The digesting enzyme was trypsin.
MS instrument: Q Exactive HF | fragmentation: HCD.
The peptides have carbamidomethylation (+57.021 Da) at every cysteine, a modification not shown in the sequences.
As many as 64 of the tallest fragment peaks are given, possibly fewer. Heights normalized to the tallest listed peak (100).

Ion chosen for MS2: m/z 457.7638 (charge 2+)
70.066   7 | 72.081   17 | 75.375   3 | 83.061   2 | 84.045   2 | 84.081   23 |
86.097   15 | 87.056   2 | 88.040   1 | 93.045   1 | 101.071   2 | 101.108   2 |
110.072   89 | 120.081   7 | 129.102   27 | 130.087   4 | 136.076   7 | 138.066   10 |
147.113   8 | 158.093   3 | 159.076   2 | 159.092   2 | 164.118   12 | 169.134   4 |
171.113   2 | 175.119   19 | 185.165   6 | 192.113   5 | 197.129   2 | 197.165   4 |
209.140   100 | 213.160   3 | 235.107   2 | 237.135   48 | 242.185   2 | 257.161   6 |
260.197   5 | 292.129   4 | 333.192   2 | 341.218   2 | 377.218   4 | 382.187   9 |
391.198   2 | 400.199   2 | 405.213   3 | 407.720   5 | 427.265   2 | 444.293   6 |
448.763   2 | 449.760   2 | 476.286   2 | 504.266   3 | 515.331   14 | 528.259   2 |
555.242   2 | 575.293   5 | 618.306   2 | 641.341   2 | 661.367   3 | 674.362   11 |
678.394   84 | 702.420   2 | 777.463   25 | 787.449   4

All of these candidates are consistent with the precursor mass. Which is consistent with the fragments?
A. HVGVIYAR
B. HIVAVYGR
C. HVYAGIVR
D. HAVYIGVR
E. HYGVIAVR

C; HVYAGIVR. Matching the b and y ions to the spectrum gives 4 for A, 2 for B, 9 for C, 4 for D and 3 for E.

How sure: 99%
Interpreted peaks: [(209.140, "a2"), (110.072, "imm H"), (678.394, "y6"), (237.135, "b2"), (777.463, "y7"), (175.119, "y1"), (72.081, "imm V"), (86.097, "imm L/I"), (515.331, "y5"), (382.187, "b3-18"), (136.076, "imm Y"), (257.161, "y2-17"), (444.293, "y4"), (185.165, "int. IV-28"), (292.129, "int. YAG"), (158.093, "y1-17"), (405.213, "int. YAGI"), (213.160, "int. IV"), (661.367, "y6-17"), (400.199, "b3"), (528.259, "b5"), (641.341, "b6"), (391.198, "int. VYAG"), (427.265, "y4-17"), (235.107, "int. YA"), (448.763, "parent-18^2"), (341.218, "int. AGIV"), (171.113, "int. GI")]